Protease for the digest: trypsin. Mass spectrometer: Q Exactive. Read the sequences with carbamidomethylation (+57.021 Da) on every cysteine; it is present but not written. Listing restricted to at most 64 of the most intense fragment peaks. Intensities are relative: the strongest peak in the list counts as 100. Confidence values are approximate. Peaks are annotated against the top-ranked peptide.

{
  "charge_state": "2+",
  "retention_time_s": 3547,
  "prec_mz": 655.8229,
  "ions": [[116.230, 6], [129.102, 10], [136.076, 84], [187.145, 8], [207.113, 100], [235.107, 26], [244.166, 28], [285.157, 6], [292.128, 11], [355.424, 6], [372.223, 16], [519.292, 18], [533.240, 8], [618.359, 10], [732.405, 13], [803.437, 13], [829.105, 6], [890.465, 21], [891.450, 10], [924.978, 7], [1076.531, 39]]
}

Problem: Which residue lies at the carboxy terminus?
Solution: The residue is lysine (K).

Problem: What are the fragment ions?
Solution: 244.166: y2 +PK, 372.223: y4 +GA, 519.292: y5 +F, 618.359: y6 +V, 732.405: y7 +N, 803.437: y8 +A, 890.465: y9 +S, 1076.531: y11 +GE, 235.107: b2 +AY, 292.128: b3 +G, 129.102: y1-18, 207.113: a2, 285.157: internal ANV, 136.076: imm(Y)

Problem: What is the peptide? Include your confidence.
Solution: AYGESANVFGAPK (confidence 99%)

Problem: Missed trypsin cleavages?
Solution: It has none.